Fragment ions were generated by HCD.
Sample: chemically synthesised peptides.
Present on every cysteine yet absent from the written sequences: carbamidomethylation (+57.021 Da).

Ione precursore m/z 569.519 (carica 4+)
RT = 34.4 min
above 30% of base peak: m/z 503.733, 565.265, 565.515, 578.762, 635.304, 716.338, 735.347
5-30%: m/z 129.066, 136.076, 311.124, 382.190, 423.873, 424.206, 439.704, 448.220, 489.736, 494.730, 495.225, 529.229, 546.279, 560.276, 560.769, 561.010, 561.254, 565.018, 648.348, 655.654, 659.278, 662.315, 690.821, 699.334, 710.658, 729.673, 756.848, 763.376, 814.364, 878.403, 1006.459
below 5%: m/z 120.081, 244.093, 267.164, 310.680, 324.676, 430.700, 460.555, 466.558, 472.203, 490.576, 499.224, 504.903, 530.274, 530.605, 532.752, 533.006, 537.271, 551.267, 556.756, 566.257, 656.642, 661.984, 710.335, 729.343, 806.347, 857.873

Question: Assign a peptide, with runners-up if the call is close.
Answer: AGYRLSDDQIVNHFPNHYE
Match confidence: secure, 99%
Close rivals: none

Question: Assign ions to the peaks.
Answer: 120.081 (immonium F); 129.066 (b2); 136.076 (immonium Y); 244.093 (internal DQ); 311.124 (y2); 324.676 (b6 2+); 382.190 (b7 2+); 423.873 (y10 3+); 424.206 (y10 3+ isotope); 430.700 (b8-H2O 2+); 439.704 (b8 2+); 466.558 (y11 3+); 472.203 (y7 2+); 490.576 (b13 3+); 494.730 (b9-H2O 2+); 495.225 (b9-NH3 2+); 503.733 (b9 2+); 504.903 (y12 3+); 529.229 (y8 2+); 551.267 (b10-H2O 2+); 560.276 (b10 2+); 565.018 (precursor-H2O 4+); 565.265 (precursor-NH3 4+); 565.515 (precursor-NH3 4+ isotope); 578.762 (y9 2+); 635.304 (y10 2+); 648.348 (b6); 655.654 (b17 3+); 659.278 (y5); 661.984 (y16 3+); 662.315 (y16 3+ isotope); 690.821 (y11-NH3 2+); 699.334 (y11 2+); 716.338 (y17 3+); 756.848 (y12 2+); 763.376 (b7); 806.347 (y6); 814.364 (y13 2+); 857.873 (y14 2+); 878.403 (b8); 1006.459 (b9)

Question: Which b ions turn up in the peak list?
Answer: b2, b6, b7, b8, b9, b10, b13 and b17.